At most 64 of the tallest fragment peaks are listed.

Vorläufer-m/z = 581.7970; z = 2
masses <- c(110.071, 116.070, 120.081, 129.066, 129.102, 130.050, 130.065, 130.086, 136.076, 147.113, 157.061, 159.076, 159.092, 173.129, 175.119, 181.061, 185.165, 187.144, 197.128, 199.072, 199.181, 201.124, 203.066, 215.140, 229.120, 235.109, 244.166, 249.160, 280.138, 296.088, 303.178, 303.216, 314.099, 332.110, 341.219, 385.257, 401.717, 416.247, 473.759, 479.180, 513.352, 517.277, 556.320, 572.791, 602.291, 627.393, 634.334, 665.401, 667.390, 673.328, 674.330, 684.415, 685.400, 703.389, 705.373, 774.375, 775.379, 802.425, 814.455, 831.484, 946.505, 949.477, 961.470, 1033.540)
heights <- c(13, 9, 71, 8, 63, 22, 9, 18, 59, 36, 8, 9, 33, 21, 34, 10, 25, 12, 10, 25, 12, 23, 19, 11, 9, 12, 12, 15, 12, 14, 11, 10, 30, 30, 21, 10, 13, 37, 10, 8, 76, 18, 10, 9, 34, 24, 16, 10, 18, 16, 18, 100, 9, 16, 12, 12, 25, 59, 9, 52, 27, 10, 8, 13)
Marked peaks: [(147.113, "y(1) +K"), (303.216, "y(2) +R"), (513.352, "y(4) +PL"), (627.393, "y(5) +N"), (684.415, "y(6) +G"), (831.484, "y(7) +F"), (416.247, "y(7)^2+"), (946.505, "y(8) +D"), (473.759, "y(8)^2+"), (1033.540, "y(9) +S"), (517.277, "y(9)^2+"), (130.050, "b(1) +(+42.01)-S"), (332.110, "b(3) +SD"), (479.180, "b(4) +F"), (129.102, "y(1)-H2O"), (130.086, "y(1)-NH3"), (667.390, "y(6)-NH3"), (814.455, "y(7)-NH3"), (199.072, "b(2)-H2O"), (314.099, "b(3)-H2O"), (572.791, "precursor-H2O^2+"), (203.066, "SD internal"), (120.081, "Imm-F")]
Possible sequences: {"(+42.01)-SSDFGNPLRK": 0.99}
PTMs: acetylation on the N-terminus; Elemental formula: C50H79N15O17; Calculated mass: 1161.5778 Da; Error: +1.4 ppm; Share of listed intensity explained: 51%; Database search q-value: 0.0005; Residues whose order the peaks leave open: P7-L8

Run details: The digesting enzyme was trypsin. The spectra were recorded on Orbitrap Fusion Lumos.